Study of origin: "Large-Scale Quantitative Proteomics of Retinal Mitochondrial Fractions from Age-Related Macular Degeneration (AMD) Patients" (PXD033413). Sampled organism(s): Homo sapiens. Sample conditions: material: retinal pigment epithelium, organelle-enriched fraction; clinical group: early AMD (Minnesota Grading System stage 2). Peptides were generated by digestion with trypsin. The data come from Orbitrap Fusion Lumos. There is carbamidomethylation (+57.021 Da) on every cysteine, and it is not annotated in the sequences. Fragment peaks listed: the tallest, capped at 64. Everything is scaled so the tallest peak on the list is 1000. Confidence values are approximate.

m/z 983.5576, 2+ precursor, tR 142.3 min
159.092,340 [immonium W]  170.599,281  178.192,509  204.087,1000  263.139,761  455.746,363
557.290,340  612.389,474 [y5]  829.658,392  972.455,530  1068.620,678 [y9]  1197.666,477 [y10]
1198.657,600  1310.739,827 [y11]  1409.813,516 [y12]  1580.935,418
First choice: LSWGLVLESLQQPLINR
Confidence: 90%
Error: -2.1 ppm
Explained intensity: 39%
Bonds covered: 5 of 16
Protein: Sorting nexin-19 (SNX19, Q92543)
Position in protein: 933-949
Organism: Homo sapiens
Neutral mass: 1965.101 Da
Stretches of unproven order: L1-L5, S9-Q12, P13-R17